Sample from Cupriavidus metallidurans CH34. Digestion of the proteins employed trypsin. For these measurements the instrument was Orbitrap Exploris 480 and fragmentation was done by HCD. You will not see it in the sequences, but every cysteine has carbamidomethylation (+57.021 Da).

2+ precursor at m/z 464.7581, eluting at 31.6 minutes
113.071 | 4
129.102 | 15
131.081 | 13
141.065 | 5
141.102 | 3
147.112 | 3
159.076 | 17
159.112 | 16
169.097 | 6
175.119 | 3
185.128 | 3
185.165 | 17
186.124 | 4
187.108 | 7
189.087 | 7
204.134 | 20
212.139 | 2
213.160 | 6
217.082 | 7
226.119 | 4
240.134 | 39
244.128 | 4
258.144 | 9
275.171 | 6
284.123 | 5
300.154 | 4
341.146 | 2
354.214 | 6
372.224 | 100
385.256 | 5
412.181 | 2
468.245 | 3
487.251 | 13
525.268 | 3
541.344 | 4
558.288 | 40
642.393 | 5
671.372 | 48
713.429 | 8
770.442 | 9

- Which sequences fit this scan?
  ASVLADPAGK [0.99]

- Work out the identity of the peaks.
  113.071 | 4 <n/a>
129.102 | 15 <y1-18>
131.081 | 13 <a2>
141.065 | 5 <b2-18>
141.102 | 3 <internal-PA-28>
147.112 | 3 <y1>
159.076 | 17 <b2>
159.112 | 16 <n/a>
169.097 | 6 <internal-PA>
175.119 | 3 <n/a>
185.128 | 3 <internal-LA>
185.165 | 17 <internal-VL-28>
186.124 | 4 <y2-18>
187.108 | 7 <y2-17>
189.087 | 7 <n/a>
204.134 | 20 <y2>
212.139 | 2 <n/a>
213.160 | 6 <internal-VL>
217.082 | 7 <n/a>
226.119 | 4 <internal-PAG>
240.134 | 39 <b3-18>
244.128 | 4 <y5^2>
258.144 | 9 <b3>
275.171 | 6 <y3>
284.123 | 5 <internal-ADP>
300.154 | 4 <internal-LAD>
341.146 | 2 <internal-DPAG>
354.214 | 6 <y4-18>
372.224 | 100 <y4>
385.256 | 5 <n/a>
412.181 | 2 <n/a>
468.245 | 3 <n/a>
487.251 | 13 <y5>
525.268 | 3 <n/a>
541.344 | 4 <n/a>
558.288 | 40 <y6>
642.393 | 5 <n/a>
671.372 | 48 <y7>
713.429 | 8 <n/a>
770.442 | 9 <y8>

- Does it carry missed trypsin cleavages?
  There are none.

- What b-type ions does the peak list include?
  b2 and b3.

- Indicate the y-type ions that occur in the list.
  y1, y2, y3, y4, y5, y6, y7 and y8.